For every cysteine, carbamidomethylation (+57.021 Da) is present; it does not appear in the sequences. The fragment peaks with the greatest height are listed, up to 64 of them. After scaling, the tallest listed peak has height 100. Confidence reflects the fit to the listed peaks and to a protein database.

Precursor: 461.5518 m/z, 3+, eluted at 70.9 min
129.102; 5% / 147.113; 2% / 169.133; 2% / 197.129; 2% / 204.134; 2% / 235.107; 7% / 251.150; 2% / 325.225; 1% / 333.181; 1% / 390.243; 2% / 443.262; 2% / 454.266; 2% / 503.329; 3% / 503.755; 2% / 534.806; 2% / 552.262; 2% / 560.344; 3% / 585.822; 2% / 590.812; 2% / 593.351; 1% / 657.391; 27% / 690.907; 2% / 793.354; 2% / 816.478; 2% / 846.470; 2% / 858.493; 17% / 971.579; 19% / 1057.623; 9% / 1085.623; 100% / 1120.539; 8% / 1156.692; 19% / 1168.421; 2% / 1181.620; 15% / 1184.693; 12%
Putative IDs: {"DFNCDDIISRK": "90%"}
Modifications: only the fixed ones
Chemical formula: C57H91N17O21S
Calculated monoisotopic mass: 1381.6296 Da
Precursor error: +2.9 ppm
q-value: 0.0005
Measured neutral mass: 1381.634 Da
Order not fixed by the main ion series: D1-F2, D5-I7, S9-R10
Marked peaks:
- 1120.539: y9
- 235.107: a2
- 129.102: y1-H2O
- 503.329: y4
- 846.470: y7
- 552.262: y9-NH3 2+
- 390.243: y3
- 503.755: y8 2+
- 147.113: y1

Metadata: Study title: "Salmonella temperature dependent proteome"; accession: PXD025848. The sample was taken from Salmonella enterica subsp. enterica serovar Typhimurium str. 14028S. The study examines how Salmonella Typhimurium adapts its proteome to growth outside the host, combining nutrient-rich (LB) or minimal (PCN) medium with growth temperatures from 8 °C to 37 °C. Whole-cell lysates of wild-type cultures at late-log phase were analysed by label-free quantification, with three biological replicates per condition. Each lower temperature was compared with 37 °C in the same medium. Experimental condition: strain: 14028s (NCTC 12023); genotype: wild type; material: whole cell lysate; treatment: growth temperature 20 °C; medium: LB medium. Proteins were proteolysed with trypsin. Acquired on Q Exactive.